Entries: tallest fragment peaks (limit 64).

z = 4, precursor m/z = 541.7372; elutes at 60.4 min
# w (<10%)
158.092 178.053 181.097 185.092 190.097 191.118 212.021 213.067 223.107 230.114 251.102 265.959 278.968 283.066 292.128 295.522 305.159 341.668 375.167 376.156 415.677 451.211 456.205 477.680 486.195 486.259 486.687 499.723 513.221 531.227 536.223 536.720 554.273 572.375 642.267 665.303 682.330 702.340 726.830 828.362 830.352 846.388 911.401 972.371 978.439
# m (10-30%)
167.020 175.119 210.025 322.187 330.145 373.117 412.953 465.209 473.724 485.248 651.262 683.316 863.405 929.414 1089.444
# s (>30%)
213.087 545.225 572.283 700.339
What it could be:
1. SKC[+57.0215]HESTVC[+57.0215]PDYQSYFR (near certain)
Mods: carbamidomethylation on C3 and carbamidomethylation on C9; Molecular formula: C92H134N26O31S2; Theoretical neutral mass: 2162.9150 Da; Precursor mass error: +2.2 ppm; Bonds covered: 12 of 16
Interpreted peaks: 158.092 [y1-NH3], 175.119 [y1], 185.092 [int. PD-CO], 213.087 [int. PD], 223.107 [int. SY-CO], 251.102 [int. SY], 292.128 [int. YQ], 305.159 [y2-NH3], 322.187 [y2], 341.668 [y5-H2O²⁺], 373.117 [int. C[+57.0215]PD], 415.677 [b7²⁺], 456.205 [b8-H2O²⁺], 465.209 [b8²⁺], 485.248 [y3], 513.221 [b4], 536.223 [b9-H2O²⁺], 545.225 [b9²⁺], 554.273 [y4-H2O], 572.283 [y4], 642.267 [b5], 651.262 [b11²⁺], 682.330 [y5-H2O], 683.316 [y5-NH3], 700.339 [y5], 830.352 [b7], 863.405 [y6], 911.401 [b8-H2O], 929.414 [b8], 978.439 [y7], 1089.444 [b9]

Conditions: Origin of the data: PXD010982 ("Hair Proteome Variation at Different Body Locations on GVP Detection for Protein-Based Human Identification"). Sample species: Homo sapiens. Conditions of this sample: material: hair. Digestion enzyme: trypsin. Mass spectrometer Q Exactive, fragmentation HCD.